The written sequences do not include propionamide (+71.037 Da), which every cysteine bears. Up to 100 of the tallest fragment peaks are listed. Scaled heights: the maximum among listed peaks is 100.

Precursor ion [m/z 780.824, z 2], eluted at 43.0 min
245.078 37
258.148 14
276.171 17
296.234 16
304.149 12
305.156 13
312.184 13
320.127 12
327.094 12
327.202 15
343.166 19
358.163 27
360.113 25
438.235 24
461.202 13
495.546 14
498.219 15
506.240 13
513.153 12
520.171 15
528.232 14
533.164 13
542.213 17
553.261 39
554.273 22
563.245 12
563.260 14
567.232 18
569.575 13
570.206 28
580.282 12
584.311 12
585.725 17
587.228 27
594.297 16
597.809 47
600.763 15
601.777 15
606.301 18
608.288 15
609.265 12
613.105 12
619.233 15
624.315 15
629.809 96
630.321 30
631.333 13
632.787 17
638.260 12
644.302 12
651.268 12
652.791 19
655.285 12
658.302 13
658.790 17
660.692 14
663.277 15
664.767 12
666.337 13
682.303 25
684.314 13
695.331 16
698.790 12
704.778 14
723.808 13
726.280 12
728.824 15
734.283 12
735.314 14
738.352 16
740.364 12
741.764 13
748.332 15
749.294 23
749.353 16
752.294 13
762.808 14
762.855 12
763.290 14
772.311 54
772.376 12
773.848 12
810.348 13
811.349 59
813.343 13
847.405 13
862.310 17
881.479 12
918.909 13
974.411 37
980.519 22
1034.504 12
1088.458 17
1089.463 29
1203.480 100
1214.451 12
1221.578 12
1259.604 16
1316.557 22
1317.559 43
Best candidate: N[+0.9840]EIDNYEEDYQK
Match probability: 95%
Could also be: n/a
Modifications: deamidation on N1; Chemical formula: C66H93N15O29; Calculated mass: 1559.6264 Da; Matched intensity: 28%; Bond coverage: 8 of 11; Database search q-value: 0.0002; Protein match: Spectrin beta chain, non-erythrocytic 1 (SPTBN1, Q01082); Organism: Homo sapiens; Measured neutral mass: 1559.633 Da; Residues whose order the peaks leave open: N1-E2, Y10-K12
Matched peaks: b2 at 245.078 | y2-NH3 at 258.148 | b3 at 358.163 | y3 at 438.235 | y4 at 553.261 | b5-NH3 at 570.206 | b5 at 587.228 | y10^2+ at 658.790 | y5 at 682.303 | precursor-NH3^2+ at 772.311 | y6 at 811.349 | b7-NH3 at 862.310 | y7 at 974.411 | y8 at 1088.458 | y9 at 1203.480 | y10 at 1316.557

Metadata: Organism(s): Homo sapiens. Recorded for this sample: material: cerebral cortex; clinical group: Alzheimer disease; extract: sarkosyl-insoluble fraction. Peptides were generated by digestion with trypsin. Data were collected on timsTOF Pro.